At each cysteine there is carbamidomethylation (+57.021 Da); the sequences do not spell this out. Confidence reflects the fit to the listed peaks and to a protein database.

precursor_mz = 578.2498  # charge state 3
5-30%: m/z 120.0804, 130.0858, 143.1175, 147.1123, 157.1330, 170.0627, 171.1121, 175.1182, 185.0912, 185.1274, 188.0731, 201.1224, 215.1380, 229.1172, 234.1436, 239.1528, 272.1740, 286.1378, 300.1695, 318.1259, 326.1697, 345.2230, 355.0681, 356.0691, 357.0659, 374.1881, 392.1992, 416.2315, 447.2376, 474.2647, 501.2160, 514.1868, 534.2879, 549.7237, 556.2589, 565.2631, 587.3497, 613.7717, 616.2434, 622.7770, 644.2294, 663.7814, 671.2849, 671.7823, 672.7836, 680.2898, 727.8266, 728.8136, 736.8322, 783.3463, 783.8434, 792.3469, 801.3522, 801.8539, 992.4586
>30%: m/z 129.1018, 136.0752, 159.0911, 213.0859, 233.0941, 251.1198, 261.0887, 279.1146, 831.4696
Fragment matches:
233.0941	a2
129.1018	y1-H2O
261.0887	b2
736.8322	y13++
147.1123	y1
801.8539	y14++ M+1
792.3469	y14-H2O++
234.1436	y2
801.3522	y14++
565.2631	y10++
727.8266	y13-H2O++
130.0858	y1-NH3
680.2898	y12++
622.7770	y11++
215.1380	y4-NH3++
556.2589	y10-H2O++
671.7823	y12-NH3++
671.2849	y12-H2O++
613.7717	y11-H2O++
Proposed sequence: MEIDDLASNMEVISK with a calcium ion in place of two protons (+37.947 Da) (unlocalised), probability 0.90
Protein: Myosin-1 (Myh1, Q5SX40) | Residues: 1233-1247 | Neutral mass: 1731.728 Da

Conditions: The biological source of the sample is Mus musculus. Digestion of the proteins employed trypsin. Tandem mass spectra were obtained on Q Exactive HF by means of HCD fragmentation.